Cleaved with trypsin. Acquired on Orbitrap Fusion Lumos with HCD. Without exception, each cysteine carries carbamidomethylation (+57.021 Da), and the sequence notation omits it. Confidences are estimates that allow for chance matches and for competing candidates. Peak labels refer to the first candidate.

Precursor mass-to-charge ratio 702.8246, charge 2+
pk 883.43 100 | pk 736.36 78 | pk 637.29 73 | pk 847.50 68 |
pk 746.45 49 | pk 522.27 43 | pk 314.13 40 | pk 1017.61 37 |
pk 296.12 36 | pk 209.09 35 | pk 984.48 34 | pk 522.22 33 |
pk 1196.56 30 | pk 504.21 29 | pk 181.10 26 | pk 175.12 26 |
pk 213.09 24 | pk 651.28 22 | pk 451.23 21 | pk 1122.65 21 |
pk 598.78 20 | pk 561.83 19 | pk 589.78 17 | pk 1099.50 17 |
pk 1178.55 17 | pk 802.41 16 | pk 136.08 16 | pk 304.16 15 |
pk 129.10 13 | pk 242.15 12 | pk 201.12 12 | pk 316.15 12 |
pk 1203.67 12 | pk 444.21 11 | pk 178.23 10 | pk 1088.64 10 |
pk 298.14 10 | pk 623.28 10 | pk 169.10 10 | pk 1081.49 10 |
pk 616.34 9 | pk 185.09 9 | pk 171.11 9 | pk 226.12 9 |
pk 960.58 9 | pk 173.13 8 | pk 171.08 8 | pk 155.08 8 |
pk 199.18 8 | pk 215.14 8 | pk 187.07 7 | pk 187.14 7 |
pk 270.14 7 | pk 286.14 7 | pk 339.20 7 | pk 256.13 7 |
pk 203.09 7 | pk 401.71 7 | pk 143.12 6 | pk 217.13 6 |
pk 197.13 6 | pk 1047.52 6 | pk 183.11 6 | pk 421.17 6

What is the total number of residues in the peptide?
Residue count: 12.

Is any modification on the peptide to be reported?
Yes, the following: cyclisation to pyroglutamate on the N-terminus.

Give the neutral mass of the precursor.
(m/z − 1.00728) × 2 = 1403.635 Da.

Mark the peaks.
- 175.12: y1 +R
- 304.16: y2 +E
- 451.23: y3 +F
- 522.27: y4 +A
- 637.29: y5 +D
- 736.36: y6 +V
- 883.43: y7 +F
- 984.48: y8 +T
- 1099.50: y9 +D
- 1196.56: y10 +P
- 598.78: y10(2+)
- 209.09: b2 +[Gln->pyro-Glu]-QP
- 421.17: b4 +PD
- 522.22: b5 +T
- 1081.49: y9-H2O
- 1178.55: y10-H2O
- 589.78: y10-H2O(2+)
- 504.21: b5-H2O
- 651.28: b6-H2O
- 181.10: a2
- 185.09: int PD-CO
- 187.07: int DA
- 213.09: int PD
- 286.14: int VDA
- 296.12: int PDT-H2O
- 314.13: int PDT

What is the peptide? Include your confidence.
1. [Gln->pyro-Glu]-QPPDTFVDAFER (99%)

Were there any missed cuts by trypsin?
Missed sites: 0.